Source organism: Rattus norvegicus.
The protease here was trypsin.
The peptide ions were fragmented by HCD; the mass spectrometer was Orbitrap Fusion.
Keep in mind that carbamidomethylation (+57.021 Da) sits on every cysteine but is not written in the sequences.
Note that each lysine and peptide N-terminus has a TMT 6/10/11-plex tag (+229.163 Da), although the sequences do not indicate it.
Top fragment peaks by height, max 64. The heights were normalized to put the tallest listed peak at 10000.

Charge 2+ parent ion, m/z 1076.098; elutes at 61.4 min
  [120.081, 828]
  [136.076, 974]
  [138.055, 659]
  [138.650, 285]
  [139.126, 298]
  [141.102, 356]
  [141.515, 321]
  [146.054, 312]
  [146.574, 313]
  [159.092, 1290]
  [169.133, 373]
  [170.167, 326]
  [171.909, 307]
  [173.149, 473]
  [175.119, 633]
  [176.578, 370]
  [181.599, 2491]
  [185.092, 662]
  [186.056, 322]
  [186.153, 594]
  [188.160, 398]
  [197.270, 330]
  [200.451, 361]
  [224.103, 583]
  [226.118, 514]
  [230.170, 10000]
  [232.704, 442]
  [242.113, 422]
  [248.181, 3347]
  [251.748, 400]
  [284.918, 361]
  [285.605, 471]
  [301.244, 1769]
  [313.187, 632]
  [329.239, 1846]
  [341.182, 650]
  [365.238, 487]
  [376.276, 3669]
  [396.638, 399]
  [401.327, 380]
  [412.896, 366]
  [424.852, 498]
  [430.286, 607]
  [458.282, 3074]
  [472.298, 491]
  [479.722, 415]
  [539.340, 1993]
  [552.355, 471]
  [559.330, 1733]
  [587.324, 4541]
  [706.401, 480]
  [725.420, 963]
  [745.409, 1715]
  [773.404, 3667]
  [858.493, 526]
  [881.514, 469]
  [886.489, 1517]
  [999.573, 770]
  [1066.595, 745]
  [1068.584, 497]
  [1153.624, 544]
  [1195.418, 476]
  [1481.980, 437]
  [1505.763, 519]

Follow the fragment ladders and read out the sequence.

Since the precursor at m/z 1076.098 has charge 2+, its neutral mass is 2150.181 Da.

Here is the y series, read from the C-terminus and starting from water plus a proton (19.018):
y1 376.276: +357.258 = K(+229.16)
y2 539.340: +163.064 = Y
y3 725.420: +186.080 = W
y? 881.514: +156.094 = a gap that fits R, or G + V (order open)
Subtract the last y ion from the whole peptide (MH+): 1269.67 = an unresolved gap

Starting from a proton (1.007), the b series reads from the N-terminus:
b1 329.239: +328.232 = V with the terminal +229.16
b2 458.282: +129.043 = E
b3 587.324: +129.042 = E
b4 773.404: +186.080 = W
b5 886.489: +113.085 = L/I
b6 999.573: +113.084 = L/I

Across the two ladders, b 999.573 to the complement of y 881.514: 271.11 = a gap that fits D + R (order open)

These steps get as far as VEEWLL[271.11][156.094]WYK, leaving the gaps open. Leu and Ile weigh the same, so both are written L.

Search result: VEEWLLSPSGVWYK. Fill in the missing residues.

Gap 271.11 -> SPS (271.117)
Gap 156.094 -> GV (156.090)
Peptide mass: 2150.182 Da (calculated).

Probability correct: 99%
Labelled peaks: immonium Y (136.076), immonium W (159.092), SP internal (185.092), PSG-H2O internal (224.103), whole tag (230.170), PSG internal (242.113), a1 (301.244), b1 (329.239), PSGV internal (341.182), y1 (376.276), a2 (430.286), b2 (458.282), y2 (539.340), a3 (559.330), b3 (587.324), y3 (725.420), a4 (745.409), b4 (773.404), a5 (858.493), y5 (881.514), b5 (886.489), b6 (999.573)